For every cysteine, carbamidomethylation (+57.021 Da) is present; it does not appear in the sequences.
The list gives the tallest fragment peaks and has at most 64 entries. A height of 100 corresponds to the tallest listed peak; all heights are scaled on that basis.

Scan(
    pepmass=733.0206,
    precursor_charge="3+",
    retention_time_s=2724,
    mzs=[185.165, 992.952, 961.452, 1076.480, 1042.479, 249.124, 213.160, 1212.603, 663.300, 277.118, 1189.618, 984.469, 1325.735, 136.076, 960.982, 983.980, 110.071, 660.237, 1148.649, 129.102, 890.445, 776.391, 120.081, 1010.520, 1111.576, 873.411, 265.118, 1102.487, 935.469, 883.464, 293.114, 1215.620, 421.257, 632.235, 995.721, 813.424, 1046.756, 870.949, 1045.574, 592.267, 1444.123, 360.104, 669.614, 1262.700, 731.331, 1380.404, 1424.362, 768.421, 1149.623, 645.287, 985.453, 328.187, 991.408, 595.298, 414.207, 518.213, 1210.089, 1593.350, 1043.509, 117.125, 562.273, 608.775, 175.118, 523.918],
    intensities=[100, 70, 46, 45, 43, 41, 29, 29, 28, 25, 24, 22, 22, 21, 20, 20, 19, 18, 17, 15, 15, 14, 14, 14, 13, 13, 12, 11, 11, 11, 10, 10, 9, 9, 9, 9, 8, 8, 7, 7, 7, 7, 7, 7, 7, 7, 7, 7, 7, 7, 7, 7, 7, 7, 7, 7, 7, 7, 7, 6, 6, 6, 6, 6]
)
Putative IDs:
1) IVDEDYHLTEVDTM[+15.9949]VFVR, 90%
Modified residues: oxidation on M14
Elemental formula: C97H149N23O33S
Mass error: -0.4 ppm
Matched intensity: 36%
Precursor neutral mass: 2196.040 Da
Matched peaks: immonium H at 110.07, immonium F at 120.08, immonium Y at 136.08, y1 at 175.12, a2 at 185.17, b2 at 213.16, b3 at 328.19, DED internal at 360.10, y3 at 421.26, y6 at 768.42, b8 at 985.45, y16 2+ at 992.95, y17 2+ at 1042.48, y10 at 1212.60

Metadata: Sampled organism(s): Homo sapiens. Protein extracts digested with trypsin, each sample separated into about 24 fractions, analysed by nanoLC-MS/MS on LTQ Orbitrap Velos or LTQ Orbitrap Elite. Digestion of the proteins employed trypsin. These are HCD spectra.